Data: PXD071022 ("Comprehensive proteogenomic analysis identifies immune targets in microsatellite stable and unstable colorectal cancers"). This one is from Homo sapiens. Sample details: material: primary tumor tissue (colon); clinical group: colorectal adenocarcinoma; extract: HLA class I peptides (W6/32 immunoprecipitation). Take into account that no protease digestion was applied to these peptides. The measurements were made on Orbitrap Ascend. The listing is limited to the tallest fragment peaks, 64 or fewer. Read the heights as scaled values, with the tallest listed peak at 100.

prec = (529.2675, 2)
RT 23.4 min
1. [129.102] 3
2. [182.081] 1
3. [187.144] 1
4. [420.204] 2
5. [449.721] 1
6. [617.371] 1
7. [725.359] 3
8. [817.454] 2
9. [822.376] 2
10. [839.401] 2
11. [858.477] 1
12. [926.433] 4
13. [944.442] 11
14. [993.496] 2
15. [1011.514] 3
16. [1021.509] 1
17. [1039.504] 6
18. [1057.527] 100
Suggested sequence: [Gln->pyro-Glu]-QEAERKNSL
Est. probability: 0.90
Lower-ranked matches: n/a
PTMs: cyclisation to pyroglutamate on the N-terminus
Calculated mass: 1056.5200 Da
Source protein: Nuclear mitotic apparatus protein 1 (NUMA1, Q14980)
Taxon: Homo sapiens
Peak labels: 617.371 [y5], 817.454 [y7], 725.359 [b6], 839.401 [b7], 420.204 [b7++], 926.433 [b8], 822.376 [b7-NH3], 1057.527 [precursor]